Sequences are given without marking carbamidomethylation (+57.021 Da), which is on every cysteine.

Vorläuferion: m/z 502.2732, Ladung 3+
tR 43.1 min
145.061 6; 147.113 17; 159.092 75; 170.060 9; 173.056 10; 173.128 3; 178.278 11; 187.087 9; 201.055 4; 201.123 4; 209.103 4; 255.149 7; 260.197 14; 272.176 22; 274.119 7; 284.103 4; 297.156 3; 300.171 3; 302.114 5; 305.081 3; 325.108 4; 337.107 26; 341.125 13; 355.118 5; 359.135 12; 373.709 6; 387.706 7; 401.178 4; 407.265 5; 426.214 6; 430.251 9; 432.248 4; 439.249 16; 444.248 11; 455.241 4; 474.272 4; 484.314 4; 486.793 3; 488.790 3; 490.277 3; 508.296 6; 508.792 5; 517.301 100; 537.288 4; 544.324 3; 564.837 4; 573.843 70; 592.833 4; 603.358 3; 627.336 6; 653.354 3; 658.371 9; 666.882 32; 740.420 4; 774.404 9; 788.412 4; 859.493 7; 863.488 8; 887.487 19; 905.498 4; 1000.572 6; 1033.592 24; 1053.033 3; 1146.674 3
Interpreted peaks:
ion	m/z
y8^2+	517.30
Imm-W	159.09
y9^2+	573.84
y10^2+	666.88
y8	1033.59
WI-CO internal	272.18
y1	147.11
y2	260.20
b3-H2O	341.13
b3	359.14
b2	173.06
y10-NH3^2+	658.37
y6	863.49
DW-CO internal	274.12
a2	145.06
y3	407.27
DW internal	302.11
y8-NH3^2+	508.79
y6^2+	432.25
GLYR internal	490.28
y7^2+	488.79
y9	1146.67
y4	544.32
WI internal	300.17
Peptide matches:
  GDWIGLYRHFLK: high, 99%
Modifications: none
Monoisotopic mass: 1503.7987 Da
Mass error: -0.6 ppm
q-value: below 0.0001
From protein: Protein DENND6A (DENND6A, Q8IWF6)
Protein's organism: Homo sapiens
Precursor neutral mass: 1503.798 Da
Order not shown by the fragments: G1-D2, Y7-R8

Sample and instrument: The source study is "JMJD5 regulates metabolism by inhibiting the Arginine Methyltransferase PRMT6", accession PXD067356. Species in the dataset: Homo sapiens and Mus musculus. Sample conditions: genotype: JMJD5 catalytically dead mutant. The peptides come from proteins digested with trypsin. The spectra come from Orbitrap Fusion Lumos, and fragmentation was by HCD.